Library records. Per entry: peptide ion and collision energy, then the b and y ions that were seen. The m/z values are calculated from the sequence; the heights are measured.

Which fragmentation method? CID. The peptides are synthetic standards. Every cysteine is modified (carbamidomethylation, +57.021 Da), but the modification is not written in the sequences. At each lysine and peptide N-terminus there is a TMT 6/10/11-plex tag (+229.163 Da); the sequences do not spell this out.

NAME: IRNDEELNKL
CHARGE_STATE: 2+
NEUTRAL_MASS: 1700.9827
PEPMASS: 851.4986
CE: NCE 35
#m/e	relative abundance	assignment
343.254	4	b_1
489.360	13	y_2
493.759	4	b_6++
499.355	9	b_2
603.403	12	y_3
613.398	6	b_3
680.375	4	y_9++
716.487	30	y_4
728.425	100	b_4
785.951	71	b_9++
845.529	8	y_5
857.468	6	b_5
974.572	68	y_6
986.510	20	b_6
1089.599	8	y_7
1099.594	6	b_7
1203.642	11	y_8
1213.637	11	b_8
1359.743	2	y_9
$$$$

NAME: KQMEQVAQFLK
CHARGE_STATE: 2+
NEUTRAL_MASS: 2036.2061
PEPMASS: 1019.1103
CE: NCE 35
#m/e	relative abundance	assignment
376.276	54	y_1
489.360	16	y_2
531.829	3	y_7++
552.318	5	b_5++
587.428	19	b_1
601.852	5	b_6++
636.428	19	y_3
637.371	11	b_7++
661.871	3	y_9++
701.400	32	b_8++
715.487	11	b_2
725.900	3	y_10++
764.487	14	y_4
774.934	19	b_9++
831.476	32	b_10++
835.524	14	y_5
846.527	38	b_3
934.592	27	y_6
975.570	100	b_4
1062.651	11	y_7
1103.628	19	b_5
1191.693	8	y_8
1202.697	14	b_6
1273.734	11	b_7
1322.734	11	y_9
1401.792	19	b_8
1450.793	14	y_10
1548.861	16	b_9
1661.945	24	b_10
$$$$

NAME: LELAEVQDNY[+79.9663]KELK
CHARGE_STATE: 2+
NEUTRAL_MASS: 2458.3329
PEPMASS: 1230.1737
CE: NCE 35
#m/e	relative abundance	assignment
343.254	1	b_1
376.276	21	y_1
472.297	26	b_2
489.360	15	y_2
585.381	29	b_3
618.402	8	y_3
656.418	35	b_4
724.384	3	y_7++
785.461	67	b_5
788.413	4	y_8++
837.947	7	y_9++
884.529	46	b_6
902.468	8	y_10++
921.476	7	b_11++
937.987	12	y_11++
975.660	13	y_4
985.997	12	b_12++
994.529	24	y_12++
1012.588	31	b_7
1042.540	28	b_13++
1059.050	10	y_13++
1127.615	100	b_8
1218.690	8	y_5
1241.657	6	b_9
1332.733	67	y_6
1447.760	18	y_7
1484.687	4	b_10
1575.818	2	y_8
1674.887	17	y_9
1803.929	3	y_10
1841.945	2	b_11
1874.967	10	y_11
1970.988	9	b_12
1988.051	10	y_12
$$$$

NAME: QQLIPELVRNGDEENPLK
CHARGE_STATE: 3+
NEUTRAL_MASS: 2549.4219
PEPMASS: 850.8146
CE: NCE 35
#m/e	relative abundance	assignment
358.229	8	b_1
376.276	15	y_1
486.287	14	b_2
489.360	3	y_2
586.413	21	y_3
599.371	26	b_3
653.906	6	b_9++
700.456	16	y_4
710.927	6	b_10++
712.456	39	b_4
739.438	2	b_11++
750.404	3	y_11++
796.952	100	b_12++
806.946	18	y_12++
809.508	3	b_5
829.498	26	y_5
861.473	8	b_13++
871.468	1	y_13++
919.994	51	y_14++
925.994	16	b_14++
938.551	11	b_6
958.541	37	y_6
976.536	15	y_15++
983.016	18	b_15++
1031.542	5	b_16++
1033.078	7	y_16++
1051.635	3	b_7
1073.568	3	y_7
1088.084	19	b_17++
1097.107	19	y_17++
1130.589	3	y_8
1150.703	3	b_8
1244.632	5	y_9
1592.896	1	b_12
1838.981	2	y_14
$$$$

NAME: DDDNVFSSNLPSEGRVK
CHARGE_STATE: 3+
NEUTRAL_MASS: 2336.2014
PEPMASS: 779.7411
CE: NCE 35
#m/e	relative abundance	assignment
345.197	37	b_1
376.276	32	y_1
409.258	2	y_5++
452.774	2	y_6++
460.224	32	b_2
475.344	12	y_2
501.301	29	y_7++
557.843	15	y_8++
575.251	59	b_3
614.864	17	y_9++
631.445	2	y_3
658.380	15	y_10++
688.467	17	y_4
689.294	39	b_4
701.896	20	y_11++
788.362	41	b_5
817.509	5	y_5
824.965	10	y_13++
881.986	100	y_14++
904.541	10	y_6
931.940	20	b_15++
935.431	24	b_6
939.500	49	y_15++
981.474	17	b_16++
997.013	22	y_16++
1001.594	78	y_7
1022.463	7	b_7
1109.495	5	b_8
1114.678	5	y_8
1223.538	15	b_9
1228.721	2	y_9
1315.753	5	y_10
1336.622	17	b_10
1402.785	22	y_11
1549.854	2	y_12
1649.749	5	b_13
$$$$